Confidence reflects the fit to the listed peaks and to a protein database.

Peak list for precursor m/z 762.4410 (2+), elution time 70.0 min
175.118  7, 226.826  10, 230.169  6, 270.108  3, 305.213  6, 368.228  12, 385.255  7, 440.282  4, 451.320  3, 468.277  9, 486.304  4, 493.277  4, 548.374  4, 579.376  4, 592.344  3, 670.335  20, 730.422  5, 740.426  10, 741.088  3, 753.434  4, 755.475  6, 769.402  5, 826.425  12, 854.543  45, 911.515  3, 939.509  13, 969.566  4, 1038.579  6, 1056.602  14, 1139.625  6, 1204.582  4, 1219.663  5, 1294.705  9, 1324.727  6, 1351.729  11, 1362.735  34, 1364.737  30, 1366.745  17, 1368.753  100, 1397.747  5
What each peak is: 175.12 = y1 +R | 385.26 = y3 +PL | 486.30 = y4 +T | 755.48 = y7 +GLV | 854.54 = y8 +V | 969.57 = y9 +D | 1056.60 = y10 +S | 468.28 = b1 +[TMTpro]-Y | 670.34 = b3 +SD | 769.40 = b4 +V | 826.43 = b5 +G | 939.51 = b6 +L | 1038.58 = b7 +V | 1139.63 = b8 +T | 368.23 = y3-NH3 | 440.28 = a1 | 911.52 = a6 | 753.43 = precursor-H2O^2 | 305.21 = cleaved tag
Candidate sequences:
* [TMTpro]-YSDVGLVTPLR - 0.99
Modified residues: a TMTpro tag on the N-terminus
Formula: C63[13C]7H115N15[15N]2O20
Calculated monoisotopic mass: 1522.8680 Da
Share of listed intensity explained: 40%
Cleavages seen: 9 of 10
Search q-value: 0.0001

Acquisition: Proteolysis: trypsin. Spectra from Orbitrap Fusion Lumos.